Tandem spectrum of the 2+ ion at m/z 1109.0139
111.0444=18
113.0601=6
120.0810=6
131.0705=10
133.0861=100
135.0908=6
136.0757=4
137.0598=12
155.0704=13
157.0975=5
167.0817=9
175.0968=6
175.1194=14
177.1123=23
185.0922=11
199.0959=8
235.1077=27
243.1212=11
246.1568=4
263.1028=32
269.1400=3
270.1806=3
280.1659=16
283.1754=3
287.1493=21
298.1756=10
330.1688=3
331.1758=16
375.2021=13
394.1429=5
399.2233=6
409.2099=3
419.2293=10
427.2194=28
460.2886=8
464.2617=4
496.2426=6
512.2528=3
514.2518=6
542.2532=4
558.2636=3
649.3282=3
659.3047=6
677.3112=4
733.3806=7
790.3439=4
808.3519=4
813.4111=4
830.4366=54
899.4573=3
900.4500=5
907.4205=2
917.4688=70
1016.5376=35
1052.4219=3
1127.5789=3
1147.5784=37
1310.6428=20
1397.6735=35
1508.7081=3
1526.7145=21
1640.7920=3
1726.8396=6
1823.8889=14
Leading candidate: DFMPSLESYMVSPGSETLAR 99%
Mods: none; Calculated monoisotopic mass: 2216.0130 Da; Mass error: +0.1 ppm; Matched intensity: 60%; Backbone bonds with an ion: 14 of 19; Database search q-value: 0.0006; Protein: SFRICE_007299 (LOC126913093, A0A2H1WM04); Taxon: Spodoptera frugiperda; Neutral mass: 2216.013 Da; Residues whose order the peaks leave open: D1-F2, S5-L6, G14-E16, T17-L18
Peak identities:
111.0444=18 [none]
113.0601=6 [none]
120.0810=6 [Imm-F]
131.0705=10 [none]
133.0861=100 [none]
135.0908=6 [none]
136.0757=4 [Imm-Y]
137.0598=12 [none]
155.0704=13 [none]
157.0975=5 [int PS-CO]
167.0817=9 [int PS-H2O]
175.0968=6 [none]
175.1194=14 [y1+]
177.1123=23 [none]
185.0922=11 [int PS]
199.0959=8 [none]
235.1077=27 [a2+]
243.1212=11 [none]
246.1568=4 [y2+]
263.1028=32 [b2+]
269.1400=3 [none]
270.1806=3 [none]
280.1659=16 [int PSL-H2O]
283.1754=3 [none]
287.1493=21 [none]
298.1756=10 [int PSL]
330.1688=3 [int SLE]
331.1758=16 [none]
375.2021=13 [none]
394.1429=5 [b3+]
399.2233=6 [none]
409.2099=3 [none]
419.2293=10 [none]
427.2194=28 [int PSLE]
460.2886=8 [y4+]
464.2617=4 [none]
496.2426=6 [none]
512.2528=3 [none]
514.2518=6 [int PSLES]
542.2532=4 [none]
558.2636=3 [none]
649.3282=3 [none]
659.3047=6 [none]
677.3112=4 [int PSLESY]
733.3806=7 [y7+]
790.3439=4 [none]
808.3519=4 [none]
813.4111=4 [y8-NH3+]
830.4366=54 [y8+]
899.4573=3 [y9-H2O+]
900.4500=5 [y9-NH3+]
907.4205=2 [none]
917.4688=70 [y9+]
1016.5376=35 [y10+]
1052.4219=3 [none]
1127.5789=3 [none]
1147.5784=37 [y11+]
1310.6428=20 [y12+]
1397.6735=35 [y13+]
1508.7081=3 [y14-H2O+]
1526.7145=21 [y14+]
1640.7920=3 [none]
1726.8396=6 [y16+]
1823.8889=14 [y17+]

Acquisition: Organisms in this study: Spodoptera frugiperda and Trichoplusia ni. Sample details: strain: Sf21; material: cells; extract: tryptic peptides, high pH reversed-phase prefractionated; method: MaxQuant Andromeda peak list, HCD FTMS. Digestion of the proteins employed trypsin. These are deconvoluted peaks, so an ion of higher charge, the precursor included, can appear at its 1+ m/z.